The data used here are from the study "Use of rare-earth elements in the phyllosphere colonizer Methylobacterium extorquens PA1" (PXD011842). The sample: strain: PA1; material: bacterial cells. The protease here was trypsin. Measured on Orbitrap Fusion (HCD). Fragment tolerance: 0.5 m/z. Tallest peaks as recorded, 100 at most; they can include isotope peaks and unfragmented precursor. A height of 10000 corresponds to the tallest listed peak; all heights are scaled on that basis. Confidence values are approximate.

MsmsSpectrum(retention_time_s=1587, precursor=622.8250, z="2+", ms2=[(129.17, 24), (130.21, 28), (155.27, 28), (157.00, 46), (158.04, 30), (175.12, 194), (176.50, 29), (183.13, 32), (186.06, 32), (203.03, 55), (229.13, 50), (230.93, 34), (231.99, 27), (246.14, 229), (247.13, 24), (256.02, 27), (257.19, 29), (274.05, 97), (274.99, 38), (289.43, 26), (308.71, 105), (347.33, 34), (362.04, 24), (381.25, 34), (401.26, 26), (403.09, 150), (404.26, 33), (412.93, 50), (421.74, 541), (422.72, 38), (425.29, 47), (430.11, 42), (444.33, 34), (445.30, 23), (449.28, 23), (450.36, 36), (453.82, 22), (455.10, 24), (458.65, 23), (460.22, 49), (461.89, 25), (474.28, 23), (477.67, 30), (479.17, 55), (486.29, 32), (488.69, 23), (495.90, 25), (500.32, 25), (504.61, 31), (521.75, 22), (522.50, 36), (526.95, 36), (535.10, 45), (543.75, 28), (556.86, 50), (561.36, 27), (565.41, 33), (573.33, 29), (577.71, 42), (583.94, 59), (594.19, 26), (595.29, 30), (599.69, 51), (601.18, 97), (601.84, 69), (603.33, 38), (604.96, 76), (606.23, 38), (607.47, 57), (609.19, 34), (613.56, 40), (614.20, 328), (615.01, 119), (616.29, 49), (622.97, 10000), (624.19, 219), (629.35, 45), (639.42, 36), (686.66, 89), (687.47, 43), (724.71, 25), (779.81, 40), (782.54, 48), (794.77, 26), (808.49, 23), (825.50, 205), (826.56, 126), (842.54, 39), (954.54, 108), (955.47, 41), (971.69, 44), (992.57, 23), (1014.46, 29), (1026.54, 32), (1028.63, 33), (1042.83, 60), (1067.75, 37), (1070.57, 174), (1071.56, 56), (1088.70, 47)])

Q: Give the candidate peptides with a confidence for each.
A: C(cam)LEPERITAR
Posterior probability: 99%

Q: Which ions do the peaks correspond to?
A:
175.12 → y1
347.33 → y3
460.22 → y4
616.29 → y5
308.71 → y5++
842.54 → y7
421.74 → y7++
971.69 → y8
274.05 → b2
403.09 → b3
629.35 → b5
1070.57 → b9
157.00 → y1-H2O
229.13 → y2-NH3
412.93 → y7-H2O++
954.54 → y8-NH3
256.02 → b2-H2O
614.20 → prec-H2O++
404.26 → b3 13C
955.47 → y8-NH3 13C
1071.56 → b9 13C

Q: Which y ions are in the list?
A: y1, y3, y4, y5, y7 and y8.